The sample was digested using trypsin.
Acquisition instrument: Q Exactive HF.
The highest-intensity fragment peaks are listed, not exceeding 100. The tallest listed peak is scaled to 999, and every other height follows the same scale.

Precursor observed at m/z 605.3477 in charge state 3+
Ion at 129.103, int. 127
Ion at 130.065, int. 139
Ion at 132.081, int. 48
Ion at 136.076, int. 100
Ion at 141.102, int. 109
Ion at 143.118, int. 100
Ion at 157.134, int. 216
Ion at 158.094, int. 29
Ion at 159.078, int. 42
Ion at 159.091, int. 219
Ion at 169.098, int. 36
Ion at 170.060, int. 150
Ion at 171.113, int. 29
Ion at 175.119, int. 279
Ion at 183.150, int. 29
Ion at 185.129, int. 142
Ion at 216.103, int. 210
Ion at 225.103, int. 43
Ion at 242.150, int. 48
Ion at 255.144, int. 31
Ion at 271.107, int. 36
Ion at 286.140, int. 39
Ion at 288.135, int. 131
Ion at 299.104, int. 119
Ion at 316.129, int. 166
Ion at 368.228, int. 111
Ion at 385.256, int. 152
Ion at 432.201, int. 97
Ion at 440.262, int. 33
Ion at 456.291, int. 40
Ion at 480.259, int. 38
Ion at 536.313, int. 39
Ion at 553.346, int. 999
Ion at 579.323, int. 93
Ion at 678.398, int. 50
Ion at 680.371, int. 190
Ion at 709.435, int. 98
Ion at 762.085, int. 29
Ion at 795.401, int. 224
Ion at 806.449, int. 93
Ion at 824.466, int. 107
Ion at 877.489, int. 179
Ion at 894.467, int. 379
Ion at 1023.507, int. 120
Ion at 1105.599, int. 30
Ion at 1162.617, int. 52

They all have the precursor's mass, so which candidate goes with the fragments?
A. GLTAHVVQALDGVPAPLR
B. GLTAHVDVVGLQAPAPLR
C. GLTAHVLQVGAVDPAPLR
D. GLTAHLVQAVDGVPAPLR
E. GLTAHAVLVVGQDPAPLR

A = GLTAHVVQALDGVPAPLR.

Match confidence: 99%
Peak labels:
- 175.119: y1
- 385.256: y3
- 456.291: y4
- 553.346: y5
- 709.435: y7
- 824.466: y8
- 171.113: b2
- 480.259: b5
- 579.323: b6
- 678.398: b7
- 806.449: b8
- 877.489: b9
- 1105.599: b11
- 1162.617: b12
- 158.094: y1-NH3
- 368.228: y3-NH3
- 536.313: y5-NH3
- 143.118: a2
- 141.102: int(PA-CO)
- 157.134: int(AL-CO)
- 169.098: int(PA)
- 185.129: int(AL)
- 286.140: int(LDG)